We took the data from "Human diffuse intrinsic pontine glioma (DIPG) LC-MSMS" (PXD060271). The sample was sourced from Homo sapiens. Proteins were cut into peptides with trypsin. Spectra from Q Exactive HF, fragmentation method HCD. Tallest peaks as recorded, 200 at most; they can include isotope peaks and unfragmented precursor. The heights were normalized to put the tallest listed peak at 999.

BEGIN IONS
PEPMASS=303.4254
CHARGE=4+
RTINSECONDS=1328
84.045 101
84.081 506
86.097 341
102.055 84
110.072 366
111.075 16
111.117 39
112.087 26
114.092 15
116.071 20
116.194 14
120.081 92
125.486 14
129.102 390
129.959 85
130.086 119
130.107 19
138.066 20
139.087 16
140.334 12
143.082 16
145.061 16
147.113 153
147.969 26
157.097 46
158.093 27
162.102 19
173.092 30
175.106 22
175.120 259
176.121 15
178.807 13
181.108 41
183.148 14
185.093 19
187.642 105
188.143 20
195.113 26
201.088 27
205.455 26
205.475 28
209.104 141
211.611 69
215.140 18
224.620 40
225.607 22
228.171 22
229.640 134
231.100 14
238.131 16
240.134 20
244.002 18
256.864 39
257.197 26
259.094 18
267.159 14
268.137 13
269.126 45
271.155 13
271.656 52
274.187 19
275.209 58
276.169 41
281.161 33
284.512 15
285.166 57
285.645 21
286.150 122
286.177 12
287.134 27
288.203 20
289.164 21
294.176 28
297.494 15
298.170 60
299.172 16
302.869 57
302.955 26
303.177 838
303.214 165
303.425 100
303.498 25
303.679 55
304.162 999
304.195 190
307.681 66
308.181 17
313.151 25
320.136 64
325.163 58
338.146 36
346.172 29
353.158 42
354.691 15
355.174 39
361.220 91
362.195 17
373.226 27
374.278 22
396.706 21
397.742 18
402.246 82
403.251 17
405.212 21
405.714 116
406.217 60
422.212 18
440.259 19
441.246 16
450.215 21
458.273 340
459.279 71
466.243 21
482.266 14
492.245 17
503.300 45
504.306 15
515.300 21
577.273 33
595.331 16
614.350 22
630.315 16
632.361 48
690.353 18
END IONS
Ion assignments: 84.045: imm. E-H2O; 84.081: imm. K-NH3; 86.097: imm. L/I; 102.055: imm. E; 110.072: imm. H; 111.075: imm. H+i; 129.102: y1-H2O; 130.086: y1-NH3; 130.107: y1-H2O+i; 147.113: y1; 181.108: a2; 187.642: y3^2; 188.143: y3^2+i; 209.104: b2; 224.620: b4-H2O^2; 257.197: y2-H2O; 275.209: y2; 281.161: b5-H2O^2; 303.425: parent^4; 303.679: parent^4+i; 307.681: y5-H2O^2; 308.181: y5-H2O^2+i; 320.136: b3-H2O; 338.146: b3; 346.172: b6-NH3^2; 354.691: b6^2; 373.226: y6^2; 374.278: y3; 466.243: b4; 614.350: y5-H2O; 632.361: y5; 690.353: b6-H2O
Proposed peptide: HAEKIEEVKK 99%
PTMs: none
Monoisotopic mass: 1209.6717 Da
Intensity explained: 36%
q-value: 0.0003
Protein's organism: Homo sapiens
Residues whose order the peaks leave open: H1-A2